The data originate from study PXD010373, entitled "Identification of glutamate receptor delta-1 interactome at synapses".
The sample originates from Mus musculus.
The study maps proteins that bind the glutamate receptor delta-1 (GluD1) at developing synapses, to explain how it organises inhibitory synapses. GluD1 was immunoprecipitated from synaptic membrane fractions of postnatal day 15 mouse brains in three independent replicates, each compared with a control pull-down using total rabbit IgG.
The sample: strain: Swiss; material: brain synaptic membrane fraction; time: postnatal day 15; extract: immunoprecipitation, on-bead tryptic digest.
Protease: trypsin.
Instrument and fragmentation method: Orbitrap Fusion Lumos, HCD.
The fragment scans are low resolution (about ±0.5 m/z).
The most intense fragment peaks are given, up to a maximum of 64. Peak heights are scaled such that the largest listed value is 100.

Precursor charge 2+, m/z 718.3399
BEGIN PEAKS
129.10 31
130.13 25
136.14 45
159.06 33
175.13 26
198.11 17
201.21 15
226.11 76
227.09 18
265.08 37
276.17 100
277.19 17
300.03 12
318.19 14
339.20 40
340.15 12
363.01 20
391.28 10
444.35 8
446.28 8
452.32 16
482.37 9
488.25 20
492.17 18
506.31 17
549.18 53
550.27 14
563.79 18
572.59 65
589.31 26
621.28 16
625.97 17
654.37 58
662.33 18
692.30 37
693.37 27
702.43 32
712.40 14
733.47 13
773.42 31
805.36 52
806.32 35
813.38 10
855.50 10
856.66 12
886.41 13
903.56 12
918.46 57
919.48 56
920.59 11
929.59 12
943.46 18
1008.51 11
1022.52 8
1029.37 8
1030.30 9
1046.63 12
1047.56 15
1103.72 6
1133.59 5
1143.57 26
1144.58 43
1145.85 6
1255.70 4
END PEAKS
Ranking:
- YEPQLLADDDTR - 99%
PTMs: none
Molecular formula: C61H94N16O24
Theoretical neutral mass: 1434.6627 Da
Mass error: +1.8 ppm
Backbone bonds with an ion: 10 of 11
Neutral mass: 1434.665 Da
Residues whose order the peaks leave open: Y1-E2
Matched peaks: 175.13: y1; 276.17: y2; 391.28: y3; 506.31: y4; 621.28: y5; 692.30: y6; 805.36: y7; 918.46: y8; 1046.63: y9; 1143.57: y10; 572.59: y10^2; 488.25: y4-H2O; 1029.37: y9-NH3; 1255.70: y11-NH3; 265.08: a2